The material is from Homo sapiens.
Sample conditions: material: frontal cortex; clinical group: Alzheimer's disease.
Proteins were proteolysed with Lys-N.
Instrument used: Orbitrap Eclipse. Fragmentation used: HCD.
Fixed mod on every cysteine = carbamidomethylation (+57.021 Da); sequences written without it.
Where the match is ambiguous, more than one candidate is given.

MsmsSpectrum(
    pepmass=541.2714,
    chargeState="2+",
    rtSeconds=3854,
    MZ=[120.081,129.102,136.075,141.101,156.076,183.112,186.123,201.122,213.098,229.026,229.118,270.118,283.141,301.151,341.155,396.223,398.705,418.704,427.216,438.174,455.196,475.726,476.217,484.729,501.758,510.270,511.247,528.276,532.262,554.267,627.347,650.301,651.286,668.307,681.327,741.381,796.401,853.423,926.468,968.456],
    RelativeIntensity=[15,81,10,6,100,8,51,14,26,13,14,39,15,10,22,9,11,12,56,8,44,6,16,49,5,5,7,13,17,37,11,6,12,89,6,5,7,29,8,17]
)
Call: LDGKNVNAGGH (99%)
Elemental formula: C44H72N16O16; Theoretical neutral mass: 1080.5312 Da; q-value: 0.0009; From protein: Non-selective voltage-gated ion channel VDAC1 (VDAC1, P21796); Protein positions: 263-273; Neutral mass: 1080.528 Da; Order not shown by the fragments: none
Ions assigned:
| m/z | ion |
|---|---|
| 156.076 | y1 |
| 213.098 | y2 |
| 270.118 | y3 |
| 341.155 | y4 |
| 455.196 | y5 |
| 554.267 | y6 |
| 668.307 | y7 |
| 796.401 | y8 |
| 398.705 | y8^2+ |
| 853.423 | y9 |
| 427.216 | y9^2+ |
| 968.456 | y10 |
| 484.729 | y10^2+ |
| 229.118 | b2 |
| 528.276 | b5 |
| 627.347 | b6 |
| 741.381 | b7 |
| 926.468 | b10 |
| 438.174 | y5-NH3 |
| 651.286 | y7-NH3 |
| 418.704 | y9-NH3^2+ |
| 475.726 | y10-H2O^2+ |
| 476.217 | y10-NH3^2+ |
| 396.223 | b4-H2O |
| 510.270 | b5-H2O |
| 511.247 | b5-NH3 |
| 201.122 | a2 |
| 532.262 | p-H2O^2+ |
| 186.123 | internal GK |
| 301.151 | internal DGK |